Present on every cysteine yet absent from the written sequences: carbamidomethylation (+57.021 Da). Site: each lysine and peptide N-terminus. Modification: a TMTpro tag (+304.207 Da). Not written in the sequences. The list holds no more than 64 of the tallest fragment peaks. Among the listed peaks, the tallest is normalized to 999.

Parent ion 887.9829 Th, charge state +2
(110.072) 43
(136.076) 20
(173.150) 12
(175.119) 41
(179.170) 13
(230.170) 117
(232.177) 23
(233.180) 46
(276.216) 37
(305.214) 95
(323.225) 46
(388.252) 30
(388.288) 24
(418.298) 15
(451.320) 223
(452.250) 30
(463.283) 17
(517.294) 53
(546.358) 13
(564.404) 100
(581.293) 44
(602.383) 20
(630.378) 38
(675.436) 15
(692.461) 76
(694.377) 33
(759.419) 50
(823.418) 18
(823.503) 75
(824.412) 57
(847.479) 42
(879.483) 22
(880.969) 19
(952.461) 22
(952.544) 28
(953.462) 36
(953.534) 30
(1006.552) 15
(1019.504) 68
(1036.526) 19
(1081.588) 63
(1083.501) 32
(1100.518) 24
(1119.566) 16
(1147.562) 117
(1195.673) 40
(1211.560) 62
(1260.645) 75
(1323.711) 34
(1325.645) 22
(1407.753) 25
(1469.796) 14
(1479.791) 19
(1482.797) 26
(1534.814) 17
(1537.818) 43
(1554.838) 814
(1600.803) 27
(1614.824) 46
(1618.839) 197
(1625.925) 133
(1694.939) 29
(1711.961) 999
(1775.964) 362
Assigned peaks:
tag ion: 305.214
y1: 451.320
b1: 452.250
b2-CH4SO: 517.294
y2: 564.404
b2: 581.293
b3-CH4SO: 630.378
y3-NH3: 675.436
y3: 692.461
b3: 694.377
b4-CH4SO: 759.419
b4: 823.418
y4: 823.503
b5: 952.461
y5: 952.544
b6-CH4SO: 1019.504
y6: 1081.588
b6: 1083.501
b7-CH4SO: 1147.562
b7: 1211.560
b8-CH4SO: 1260.645
y8: 1323.711
Best match: M[Oxidation]EIQ[Deamidated]EMQLK
Assignment confidence: fairly high
Could also be: M[Oxidation]ELQ[Deamidated]EMQLK, very low
Modified residues: oxidation on M1 and deamidation on Q4 | Theoretical neutral mass: 1773.9502 Da | Matched intensity: 27% | Backbone bonds with an ion: 8 of 8 | Observed mass: 1773.951 Da

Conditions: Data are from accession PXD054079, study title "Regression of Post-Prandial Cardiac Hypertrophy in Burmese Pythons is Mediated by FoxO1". Material from Python bivittatus was analysed. The proteins underwent trypsin digestion. Measured on Q Exactive HF-X. Fragments with a clear isotope pattern were recalculated as singly charged ions.